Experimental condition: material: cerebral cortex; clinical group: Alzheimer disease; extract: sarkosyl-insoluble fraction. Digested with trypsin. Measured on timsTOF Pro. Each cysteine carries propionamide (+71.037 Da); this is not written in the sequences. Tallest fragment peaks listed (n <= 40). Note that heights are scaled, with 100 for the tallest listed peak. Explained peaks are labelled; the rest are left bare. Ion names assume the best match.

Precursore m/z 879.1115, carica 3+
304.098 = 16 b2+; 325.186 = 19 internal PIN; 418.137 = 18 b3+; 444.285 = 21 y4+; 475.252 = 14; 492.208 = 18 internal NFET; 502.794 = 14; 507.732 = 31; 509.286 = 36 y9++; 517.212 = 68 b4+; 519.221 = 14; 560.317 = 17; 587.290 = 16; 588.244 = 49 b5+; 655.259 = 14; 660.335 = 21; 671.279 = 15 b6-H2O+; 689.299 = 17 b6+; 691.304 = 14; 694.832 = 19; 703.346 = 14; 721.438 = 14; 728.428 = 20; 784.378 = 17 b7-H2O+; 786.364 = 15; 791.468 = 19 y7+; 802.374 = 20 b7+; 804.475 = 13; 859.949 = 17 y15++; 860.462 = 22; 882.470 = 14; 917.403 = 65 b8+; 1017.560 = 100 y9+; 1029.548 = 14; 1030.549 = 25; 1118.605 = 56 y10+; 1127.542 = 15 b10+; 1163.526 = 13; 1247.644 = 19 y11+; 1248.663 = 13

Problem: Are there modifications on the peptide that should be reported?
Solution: Negative.

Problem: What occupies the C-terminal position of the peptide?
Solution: K = lysine.

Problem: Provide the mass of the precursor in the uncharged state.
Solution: 2634.313 Da, i.e. (m/z − 1.00728) × 3.

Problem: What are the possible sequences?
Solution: CENVATLDPINFETPEAYISLPK
How sure: 0.99
Not ruled out: none found

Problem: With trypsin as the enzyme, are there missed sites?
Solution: No missed sites.